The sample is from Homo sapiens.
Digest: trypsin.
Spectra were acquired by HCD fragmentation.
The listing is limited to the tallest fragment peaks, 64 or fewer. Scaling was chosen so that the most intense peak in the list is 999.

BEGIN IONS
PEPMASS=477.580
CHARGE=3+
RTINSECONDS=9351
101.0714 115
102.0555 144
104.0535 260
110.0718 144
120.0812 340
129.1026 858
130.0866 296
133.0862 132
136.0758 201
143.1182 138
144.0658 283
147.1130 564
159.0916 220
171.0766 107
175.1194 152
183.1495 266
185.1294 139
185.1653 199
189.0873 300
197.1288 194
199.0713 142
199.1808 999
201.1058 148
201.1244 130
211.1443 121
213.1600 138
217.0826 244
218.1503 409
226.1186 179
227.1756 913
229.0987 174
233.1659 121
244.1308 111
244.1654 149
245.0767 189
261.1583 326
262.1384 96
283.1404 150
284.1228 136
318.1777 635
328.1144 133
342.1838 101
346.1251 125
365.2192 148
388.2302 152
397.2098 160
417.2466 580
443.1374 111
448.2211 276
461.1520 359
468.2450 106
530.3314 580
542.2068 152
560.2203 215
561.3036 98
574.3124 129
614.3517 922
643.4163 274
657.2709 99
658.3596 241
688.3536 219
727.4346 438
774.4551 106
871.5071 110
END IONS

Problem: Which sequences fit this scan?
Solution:
1. DTEDVPMILVGNK | 99%

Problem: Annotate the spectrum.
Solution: imm. E 102.0555, imm. M 104.0535, y1-H2O 129.1026, y1-NH3 130.0866, y1 147.1130, a2 189.0873, b2-H2O 199.0713, b2 217.0826, y2-NH3 244.1308, y2 261.1583, y3 318.1777, b3-H2O 328.1144, int. PMI 342.1838, b3 346.1251, y4 417.2466, b4-H2O 443.1374, b4 461.1520, y5 530.3314, b5-H2O 542.2068, b5 560.2203, y6 643.4163, b6 657.2709, y7 774.4551, y8 871.5071